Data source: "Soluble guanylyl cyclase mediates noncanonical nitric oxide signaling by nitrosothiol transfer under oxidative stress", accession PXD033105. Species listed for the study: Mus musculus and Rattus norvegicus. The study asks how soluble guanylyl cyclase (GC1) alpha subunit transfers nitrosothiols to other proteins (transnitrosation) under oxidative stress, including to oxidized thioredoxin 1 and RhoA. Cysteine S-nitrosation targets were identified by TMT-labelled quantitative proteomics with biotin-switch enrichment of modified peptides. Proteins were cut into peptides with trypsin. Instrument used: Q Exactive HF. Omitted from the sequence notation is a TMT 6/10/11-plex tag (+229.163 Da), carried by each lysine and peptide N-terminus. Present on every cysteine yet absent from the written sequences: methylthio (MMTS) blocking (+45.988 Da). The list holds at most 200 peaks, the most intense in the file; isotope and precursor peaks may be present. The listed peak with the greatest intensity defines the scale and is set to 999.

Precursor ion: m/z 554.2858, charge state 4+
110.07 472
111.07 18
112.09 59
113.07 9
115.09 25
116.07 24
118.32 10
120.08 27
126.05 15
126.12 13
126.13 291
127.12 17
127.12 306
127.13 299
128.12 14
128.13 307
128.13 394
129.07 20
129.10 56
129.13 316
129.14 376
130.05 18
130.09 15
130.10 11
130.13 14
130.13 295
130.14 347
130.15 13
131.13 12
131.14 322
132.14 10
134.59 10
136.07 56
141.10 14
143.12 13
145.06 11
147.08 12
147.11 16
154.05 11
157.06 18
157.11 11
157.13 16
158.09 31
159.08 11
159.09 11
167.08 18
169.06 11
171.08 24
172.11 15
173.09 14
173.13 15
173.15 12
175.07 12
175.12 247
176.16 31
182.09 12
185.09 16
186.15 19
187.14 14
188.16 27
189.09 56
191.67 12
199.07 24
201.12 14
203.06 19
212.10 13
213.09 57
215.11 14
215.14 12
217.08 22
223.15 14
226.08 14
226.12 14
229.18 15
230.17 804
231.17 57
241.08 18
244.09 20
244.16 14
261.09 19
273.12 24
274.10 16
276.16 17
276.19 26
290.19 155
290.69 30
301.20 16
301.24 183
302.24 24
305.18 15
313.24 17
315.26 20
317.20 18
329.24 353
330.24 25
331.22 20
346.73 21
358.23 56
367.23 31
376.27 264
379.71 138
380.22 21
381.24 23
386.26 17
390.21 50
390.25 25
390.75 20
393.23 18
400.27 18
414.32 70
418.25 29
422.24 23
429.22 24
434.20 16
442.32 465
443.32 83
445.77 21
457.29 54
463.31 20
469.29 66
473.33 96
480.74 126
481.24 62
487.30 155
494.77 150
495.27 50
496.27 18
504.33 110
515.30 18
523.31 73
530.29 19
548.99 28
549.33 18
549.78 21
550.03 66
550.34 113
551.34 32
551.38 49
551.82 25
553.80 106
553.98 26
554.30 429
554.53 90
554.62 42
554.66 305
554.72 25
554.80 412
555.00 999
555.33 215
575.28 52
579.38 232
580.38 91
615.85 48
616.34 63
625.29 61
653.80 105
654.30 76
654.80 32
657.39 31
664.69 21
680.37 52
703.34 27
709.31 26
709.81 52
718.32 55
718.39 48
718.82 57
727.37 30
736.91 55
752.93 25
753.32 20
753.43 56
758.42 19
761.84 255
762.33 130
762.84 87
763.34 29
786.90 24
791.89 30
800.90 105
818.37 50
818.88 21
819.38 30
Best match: VIHLSEGSSDSDQAIRDR
Probability correct: 99%
Also possible: nothing close
Molecular formula: C88[13C]4H153N28[15N]O34 | Error: -4.4 ppm | Matched intensity: 60% | Backbone bonds with an ion: 10 of 17 | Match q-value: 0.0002 | From protein: Protein FAM234A (Fam234a, Q5M7W6) | Position in protein: 525-542 | Stretches of unproven order: S8-D10, S11-D12, Q13-D17
Fragment ions: 175.12: y1; 758.42: y6; 379.71: y6(2+); 480.74: y8(2+); 625.29: y11(2+); 653.80: y12(2+); 718.32: y13(2+); 761.84: y14(2+); 818.37: y15(2+); 329.24: b1; 442.32: b2; 579.38: b3; 290.19: b3(2+); 346.73: b4(2+); 390.25: b5(2+); 157.11: y1-H2O; 158.09: y1-NH3; 273.12: y2-NH3; 429.22: y3-NH3; 215.11: y3-NH3(2+); 709.31: y13-H2O(2+); 753.32: y14-NH3(2+); 381.24: b5-H2O(2+); 445.77: b6-H2O(2+); 301.24: a1; 414.32: a2; 551.38: a3; 549.78: prec-H2O(4+); 550.03: prec-NH3(4+); 145.06: internal GS; 147.08: internal SS-CO; 157.06: internal SS-H2O; 173.13: internal LS-CO; 175.07: internal SS; 189.09: internal SE-CO; 199.07: internal SE-H2O; 201.12: internal LS; 203.06: internal SD; 217.08: internal SE; 244.09: internal DQ; 274.10: internal SEG; 110.07: imm(H); 112.09: imm(R-NH3); 230.17: tag ion; 126.12: reporter; 126.13: reporter; 127.12: reporter; 127.12: reporter; 127.13: reporter; 128.12: reporter; 128.13: reporter; 128.13: reporter; 129.13: reporter; 129.14: reporter; 130.13: reporter; 130.13: reporter; 130.14: reporter; 130.15: reporter; 131.13: reporter; 131.14: reporter; 111.07: imm(H) M+1; 132.14: reporter M+1; 231.17: tag ion M+1; 290.69: b3(2+) M+1; 302.24: a1 M+1; 330.24: b1 M+1; 380.22: y6(2+) M+1; 390.75: b5(2+) M+1; 443.32: b2 M+1; 481.24: y8(2+) M+1; 580.38: b3 M+1; 654.30: y12(2+) M+1; 654.80: y12(2+) M+2; 718.82: y13(2+) M+1; 762.33: y14(2+) M+1; 762.84: y14(2+) M+2; 763.34: y14(2+) M+3; 818.88: y15(2+) M+1; 819.38: y15(2+) M+2